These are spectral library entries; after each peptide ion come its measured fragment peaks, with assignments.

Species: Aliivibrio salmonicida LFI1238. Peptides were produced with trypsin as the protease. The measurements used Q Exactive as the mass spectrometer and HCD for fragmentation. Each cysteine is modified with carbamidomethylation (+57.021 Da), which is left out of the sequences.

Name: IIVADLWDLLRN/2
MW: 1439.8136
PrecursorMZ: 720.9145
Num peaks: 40
120.081 11
129.102 4
136.076 4
143.118 5 int VA-CO
159.092 7 Imm-W
169.133 6
171.113 7 int VA
175.119 6
183.149 6
185.165 7 int IV-CO
197.129 5
199.180 100 a2
201.123 5 int DL-CO
211.144 3
213.160 6 int IV
227.175 72 b2
229.118 4 int DL
272.135 5 y2-NH3
284.197 3 int IVA
286.140 15 int VAD
289.162 9 y2
300.155 4 int ADL
326.244 11 b3
371.228 3
399.223 5 int IVAD
402.246 5 y3
413.238 3
498.302 3 y4-NH3
512.307 4 b5
515.330 14 y4
630.357 14 y5
704.393 3
799.407 3 y6-NH3
816.436 21 y6
912.493 3 y7-NH3
929.521 12 y7
1044.547 12 y8
1115.585 15 y9
1197.627 3 y10-NH3
1214.653 19 y10
Conf.: firm

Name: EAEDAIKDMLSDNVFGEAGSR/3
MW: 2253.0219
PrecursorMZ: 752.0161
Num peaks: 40
155.081 6
159.092 7
173.092 9 a2
175.119 7 y1
183.076 10 b2-H2O
186.124 4
187.071 3 int DA
201.087 8 b2
201.123 4 int LS
203.066 4 int SD
205.097 3 int FG
230.077 6 int DN
245.077 5 int ED
302.146 3 y3-NH3
312.119 5 b3-H2O
316.114 7 int AED
317.108 7 int SDN
319.172 8 y3
373.183 3 y4-NH3
390.209 24 y4
427.146 15 b4-H2O
488.254 6 int IKDM
498.183 16 b5-H2O
516.193 7 b5
519.253 8 y5
576.273 59 y6
611.267 5 b6-H2O
629.277 4 b6
690.312 4
723.341 100 y7
804.351 5
822.410 9 y8
854.388 7 b8-H2O
872.400 4 b8
936.453 7 y9
985.427 6 b9-H2O
1003.439 6 b9
1051.480 4 y10
1138.511 8 y11
1318.582 4 b12
Conf.: firm

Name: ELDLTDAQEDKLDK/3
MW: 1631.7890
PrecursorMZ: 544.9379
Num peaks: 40
120.081 11
129.066 12
129.102 26 y1-H2O
130.086 13 y1-NH3
136.076 20
147.113 29 y1
159.076 13
159.113 13
173.128 16
187.144 17
189.087 11
197.128 85
201.123 69
215.139 67 a2
217.082 29
222.095 26
225.123 36 b2-H2O
229.118 24
235.107 16
262.139 20 y2
267.116 100
295.111 31
340.150 20 b3-H2O
348.188 27
366.148 25
442.277 11
473.745 28 y8++
503.319 14 y4
531.258 22 y9++
581.783 45 y10++
618.345 16 y5
623.315 32
638.325 11 y11++
722.383 16
747.388 25 y6
793.419 46
858.420 11 y7-NH3
875.446 12 y7
946.484 21 y8
1061.507 14 y9
Conf.: firm

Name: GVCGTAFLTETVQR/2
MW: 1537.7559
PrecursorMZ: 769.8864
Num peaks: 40
110.072 6
116.017 5
120.081 26 Imm-F
127.050 6
129.102 50 a2
133.043 100 Imm-C(cam)
136.076 12
155.082 6
157.097 19 b2
175.119 28 y1
212.103 7
218.059 20 int CG
226.119 8
235.086 8
275.081 6
283.140 7
286.151 9 y2-NH3
301.096 29 int CGT-H2O
303.177 13 y2
317.128 15 b3
319.107 31 int CGT
372.134 12
373.155 6
390.144 6 int CGTA
402.246 9 y3
415.229 7
444.191 6
447.202 7
486.267 6 y4-NH3
503.294 28 y4
528.224 11 b6-H2O
632.336 20 y5
712.410 10
733.384 66 y6
841.454 7
846.468 62 y7
993.537 67 y8
1064.574 43 y9
1165.624 11 y10
1222.644 28 y11
Conf.: firm

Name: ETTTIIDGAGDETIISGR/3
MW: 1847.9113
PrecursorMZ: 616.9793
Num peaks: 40
129.102 16
136.076 9
157.134 8
158.093 8 y1-NH3
173.056 16 int DG
175.119 21 y1
183.149 9
185.092 14
185.129 7
186.087 8 int GAG
187.144 18 int TI-CO
199.181 17 int II-CO
201.124 8 int IS
203.103 8 a2
211.144 7
213.087 12 b2-H2O
215.139 12 int TI
227.176 10 int II
229.118 9 int ID
231.098 6 b2
232.140 17 y2
244.093 10 int DGA
245.077 7 int DE
286.139 11 int IDG
298.176 8
301.114 8 int DGAG
302.146 9 y3-NH3
319.172 48 y3
379.161 19
397.172 32
415.182 24 b4-H2O
432.257 100 y4
510.256 20
528.267 18 b5-H2O
545.341 42 y5
646.389 36 y6
757.422 7 y7-H2O
775.431 16 y7
890.459 7 y8
947.479 26 y9
Conf.: firm